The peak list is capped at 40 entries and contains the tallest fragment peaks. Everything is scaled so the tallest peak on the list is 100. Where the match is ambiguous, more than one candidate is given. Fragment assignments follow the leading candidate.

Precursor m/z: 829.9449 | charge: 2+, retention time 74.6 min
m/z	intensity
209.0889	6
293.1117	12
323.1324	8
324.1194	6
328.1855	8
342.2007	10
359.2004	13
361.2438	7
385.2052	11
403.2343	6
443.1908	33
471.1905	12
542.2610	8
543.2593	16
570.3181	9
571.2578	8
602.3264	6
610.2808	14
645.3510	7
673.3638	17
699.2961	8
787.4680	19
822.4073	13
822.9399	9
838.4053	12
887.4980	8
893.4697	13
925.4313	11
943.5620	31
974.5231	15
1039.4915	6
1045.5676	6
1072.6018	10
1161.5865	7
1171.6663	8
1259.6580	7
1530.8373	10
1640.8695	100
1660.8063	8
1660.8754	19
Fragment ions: 361.24 (y(3) +ITK), 787.47 (y(7)), 943.56 (y(9) +GV), 1072.60 (y(10) +E), 1171.67 (y(11) +V), 1530.84 (y(14) +PDF), 209.09 (b(2)-NH3), 323.13 (b(3)-H2O), 324.12 (b(3)-NH3), 471.19 (b(4)-NH3), 699.30 (b(6)-NH3), 1039.49 (b(10)-H2O)
Candidate sequences:
- QPDFVEGVNAQLITK	highly likely, 90%
Monoisotopic mass: 1657.8675 Da
Backbone bonds with an ion: 6 of 14
Protein: Small ribosomal subunit protein mS47 (snr1, O74802)
Protein positions: 363-377
Protein's organism: Schizosaccharomyces pombe
Order not fixed by the main ion series: P2-F4, G7-V8, N9-L12, I13-K15

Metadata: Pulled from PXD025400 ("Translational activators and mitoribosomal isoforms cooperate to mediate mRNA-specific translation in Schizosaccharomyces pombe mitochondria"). Origin (species): Schizosaccharomyces pombe 927. Conditions of this sample: material: mitochondria; extract: anti-cMyc immunoprecipitate. The proteins were cleaved with trypsin. What were the spectra measured on? timsTOF Pro.